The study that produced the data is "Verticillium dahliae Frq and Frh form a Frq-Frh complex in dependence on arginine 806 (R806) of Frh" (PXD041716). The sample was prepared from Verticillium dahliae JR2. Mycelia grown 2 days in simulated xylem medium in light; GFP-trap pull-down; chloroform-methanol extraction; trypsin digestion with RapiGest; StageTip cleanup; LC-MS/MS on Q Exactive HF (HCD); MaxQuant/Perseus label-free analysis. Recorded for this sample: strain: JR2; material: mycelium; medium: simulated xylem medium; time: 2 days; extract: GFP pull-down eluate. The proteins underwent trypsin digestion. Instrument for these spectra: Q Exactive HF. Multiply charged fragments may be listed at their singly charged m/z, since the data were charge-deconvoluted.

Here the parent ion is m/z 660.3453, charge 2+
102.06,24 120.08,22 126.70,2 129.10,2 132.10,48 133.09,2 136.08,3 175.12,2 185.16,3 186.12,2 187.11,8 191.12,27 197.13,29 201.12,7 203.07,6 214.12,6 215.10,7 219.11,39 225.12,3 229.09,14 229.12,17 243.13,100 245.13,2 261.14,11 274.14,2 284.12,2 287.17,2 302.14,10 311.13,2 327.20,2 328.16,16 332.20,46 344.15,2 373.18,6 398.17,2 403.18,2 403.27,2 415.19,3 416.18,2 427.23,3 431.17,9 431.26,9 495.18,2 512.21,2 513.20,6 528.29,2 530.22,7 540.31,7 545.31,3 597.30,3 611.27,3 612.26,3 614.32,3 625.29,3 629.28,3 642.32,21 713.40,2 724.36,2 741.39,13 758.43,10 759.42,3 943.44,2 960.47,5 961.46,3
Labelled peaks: 132.10 y1 +L | 261.14 y2 +E | 219.11 b2 +AF | 332.20 b3 +L | 431.26 b4 +V | 545.31 b5 +N | 960.47 b9 | 243.13 y2-H2O | 528.29 b5-NH3 | 642.32 b6-NH3 | 741.39 b7-NH3 | 191.12 a2 | 403.27 a4 | 186.12 VN-CO internal | 187.11 VS internal | 201.12 VE-CO internal | 203.07 SD internal | 214.12 VN internal | 215.10 DV internal | 229.09 NN internal | 229.12 VE internal | 284.12 VSD-H2O internal | 302.14 VSD internal | 327.20 LVN internal | 328.16 VNN internal | 344.15 DVE internal | 415.19 NNVS internal | 416.18 NVSD internal | 427.23 VNNV internal | 431.17 SDVE internal | 102.06 immonium E | 120.08 immonium F
Putative IDs:
* AFLVNNVSDVEL (very strong, 99%)
Mods: none
Formula: C59H94N14O20
Calculated mass: 1318.6769 Da
Bond coverage: 7 of 11
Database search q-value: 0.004
Termini: one end was not made by the enzyme
Order taken from the database: A1-F2, N6-D9